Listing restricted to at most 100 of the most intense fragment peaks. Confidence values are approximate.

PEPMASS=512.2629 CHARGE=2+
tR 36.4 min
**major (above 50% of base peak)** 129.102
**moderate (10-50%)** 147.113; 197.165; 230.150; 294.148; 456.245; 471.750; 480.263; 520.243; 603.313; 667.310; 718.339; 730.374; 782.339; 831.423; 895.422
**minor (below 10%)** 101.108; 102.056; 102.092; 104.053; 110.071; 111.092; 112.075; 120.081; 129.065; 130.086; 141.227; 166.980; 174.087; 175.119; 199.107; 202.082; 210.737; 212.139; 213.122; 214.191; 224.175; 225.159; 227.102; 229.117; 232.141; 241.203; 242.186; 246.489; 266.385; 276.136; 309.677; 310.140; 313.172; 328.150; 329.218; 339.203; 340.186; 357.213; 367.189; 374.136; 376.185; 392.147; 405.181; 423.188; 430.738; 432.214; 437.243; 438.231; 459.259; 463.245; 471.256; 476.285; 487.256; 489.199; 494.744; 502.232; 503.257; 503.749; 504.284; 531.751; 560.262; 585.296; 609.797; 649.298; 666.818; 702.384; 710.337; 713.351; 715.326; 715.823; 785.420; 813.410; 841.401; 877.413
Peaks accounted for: y1 +K = 147.113, y2 +M(+15.99) = 294.148, y3 +E = 423.188, y4 +P = 520.243, y5 +F = 667.310, y6 +D = 782.339, y7 +L = 895.422, b2 +KL = 242.186, b3 +D = 357.213, b4 +F = 504.284, b6 +PE = 730.374, b7 +M(+15.99) = 877.413, y1-H2O = 129.102, y1-NH3 = 130.086, y2-CH4SO = 230.150, y2-H2O = 276.136, y3-H2O = 405.181, y4-CH4SO = 456.245, y4-H2O = 502.232, y5-CH4SO = 603.313, y5-H2O = 649.298, y6-CH4SO = 718.339, y7-CH4SO = 831.423, b2-H2O = 224.175, b2-NH3 = 225.159, b3-H2O = 339.203, b3-NH3 = 340.186, b4-NH3 = 487.256, b6-NH3 = 713.351, b7-CH4SO = 813.410, a1 = 101.108, a2 = 214.191, a3 = 329.218, a4 = 476.285, a6 = 702.384, prec-CH4SO++ = 480.263, prec-H2O++ = 503.257, prec-NH3++ = 503.749, int PEM(+15.99) = 374.136, int LDF = 376.185, int DFPE = 489.199, imm. E = 102.056, imm. M = 104.053, imm. F = 120.081
Proposed peptides:
* KLDFPEM(+15.99)K - 0.99
Chemical formula: C46H74N10O14S | Theoretical neutral mass: 1022.5107 Da | Mass error: +0.6 ppm | Share of listed intensity explained: 79% | Bond coverage: 7 of 7 | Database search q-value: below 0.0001 | Protein match: Lactoylglutathione lyase (Mp_1g15780, A0AAF6AQL1) | Position in protein: 121-128 | Stretches of unproven order: none

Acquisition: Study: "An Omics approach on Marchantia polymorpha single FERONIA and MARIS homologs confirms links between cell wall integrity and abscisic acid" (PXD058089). This sample is of Marchantia polymorpha origin. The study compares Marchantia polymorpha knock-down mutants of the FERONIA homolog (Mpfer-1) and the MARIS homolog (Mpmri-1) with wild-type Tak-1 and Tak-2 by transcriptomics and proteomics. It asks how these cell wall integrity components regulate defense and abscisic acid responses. Recorded for this sample: run type: fraction series; material: thallus with rhizoids; pooled conditions: Tak-1, Tak-2, Mpfer-1, Mpmri-1; extract: strong cation exchange fractionation; fraction: SCX fraction 8. The proteins had been digested by trypsin. Recorded with HCD fragmentation (instrument: Q Exactive Plus).